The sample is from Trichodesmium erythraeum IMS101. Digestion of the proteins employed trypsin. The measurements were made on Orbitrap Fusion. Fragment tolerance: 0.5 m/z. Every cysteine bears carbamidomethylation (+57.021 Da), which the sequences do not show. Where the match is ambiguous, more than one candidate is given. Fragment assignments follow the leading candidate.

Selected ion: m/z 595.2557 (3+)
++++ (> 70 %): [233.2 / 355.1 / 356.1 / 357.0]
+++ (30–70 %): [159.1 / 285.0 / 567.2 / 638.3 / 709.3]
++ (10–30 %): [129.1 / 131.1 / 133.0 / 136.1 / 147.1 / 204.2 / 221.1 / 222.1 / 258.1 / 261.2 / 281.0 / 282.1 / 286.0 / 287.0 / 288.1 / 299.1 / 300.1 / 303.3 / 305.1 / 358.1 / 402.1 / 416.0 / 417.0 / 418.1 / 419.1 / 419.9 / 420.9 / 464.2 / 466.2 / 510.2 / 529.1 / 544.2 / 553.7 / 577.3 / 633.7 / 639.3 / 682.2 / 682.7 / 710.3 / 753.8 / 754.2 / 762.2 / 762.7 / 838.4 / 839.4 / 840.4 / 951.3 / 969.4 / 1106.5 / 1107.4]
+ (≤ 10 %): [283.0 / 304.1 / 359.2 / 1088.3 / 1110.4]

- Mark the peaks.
  y1 147.1, y2 204.2, y3 305.1, y4 419.1, y9 969.4, y10 1106.5, y10²⁺ 553.7, y11²⁺ 633.7, y12²⁺ 682.2, y13²⁺ 762.7, b2 261.2, b9²⁺ 544.2, y1-H2O 129.1, a2 233.2, Y immonium 136.1, y10+i 1107.4

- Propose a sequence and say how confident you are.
  FICPCHGSQYDNTGK (prob. 0.99)

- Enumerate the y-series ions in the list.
  y1, y2, y3, y4, y9, y10, y11, y12 and y13.

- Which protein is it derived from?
  Cytochrome b6-f complex iron-sulfur subunit (petC, Q114L6), residues 124 to 138.

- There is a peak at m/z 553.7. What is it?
  m/z 553.7 is identified as y10²⁺, representing the last 10 residues (HGSQYDNTGK), charge 2+.

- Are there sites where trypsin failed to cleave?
  It has none.